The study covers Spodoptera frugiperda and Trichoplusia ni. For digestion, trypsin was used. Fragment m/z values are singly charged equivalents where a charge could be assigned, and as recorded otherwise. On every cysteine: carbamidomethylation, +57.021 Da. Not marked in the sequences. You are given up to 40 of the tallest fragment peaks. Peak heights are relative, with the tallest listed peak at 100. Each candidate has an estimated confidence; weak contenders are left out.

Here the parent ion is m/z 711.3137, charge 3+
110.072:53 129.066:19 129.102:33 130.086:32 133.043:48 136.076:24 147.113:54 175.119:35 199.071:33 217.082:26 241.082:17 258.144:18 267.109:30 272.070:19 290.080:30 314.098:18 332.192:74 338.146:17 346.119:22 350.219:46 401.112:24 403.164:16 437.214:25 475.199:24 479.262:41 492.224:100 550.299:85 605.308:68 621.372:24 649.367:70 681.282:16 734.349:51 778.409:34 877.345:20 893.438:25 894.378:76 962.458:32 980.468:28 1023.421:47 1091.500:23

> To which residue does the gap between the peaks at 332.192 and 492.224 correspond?
A gap of 160.032 fits cysteine (C) with carbamidomethylation, residue mass 160.031.

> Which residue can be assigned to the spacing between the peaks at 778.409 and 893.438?
Here the gap is 115.029, a match for aspartate (D) with its residue mass of 115.027.

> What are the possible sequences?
{"LVHEAVEDSEECELCGQK": 0.99}

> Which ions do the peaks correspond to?
147.11 → y1
332.19 → y3
492.22 → y4
605.31 → y5
734.35 → y6
894.38 → y7
1023.42 → y8
350.22 → b3
479.26 → b4
550.30 → b5
649.37 → b6
778.41 → b7
893.44 → b8
980.47 → b9
129.10 → y1-H2O
130.09 → y1-NH3
258.14 → y2-NH3
475.20 → y4-NH3
962.46 → b9-H2O
1091.50 → b10-H2O
621.37 → a6
199.07 → int. SE-H2O
217.08 → int. SE
267.11 → int. HE
272.07 → int. EC-H2O
290.08 → int. EC
338.15 → int. HEA
346.12 → int. SEE
403.16 → int. CEL
437.21 → int. VHEA
110.07 → imm. H
133.04 → imm. C(cam)

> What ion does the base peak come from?
m/z 492.224 corresponds to y4, i.e. the last 4 residues (CGQK), charge 1+.

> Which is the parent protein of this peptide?
SFRICE_012583 (LOC118280996, A0A2H1V5G6, Spodoptera frugiperda), residues 204 to 221.

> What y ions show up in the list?
y1, y3, y4, y5, y6, y7 and y8.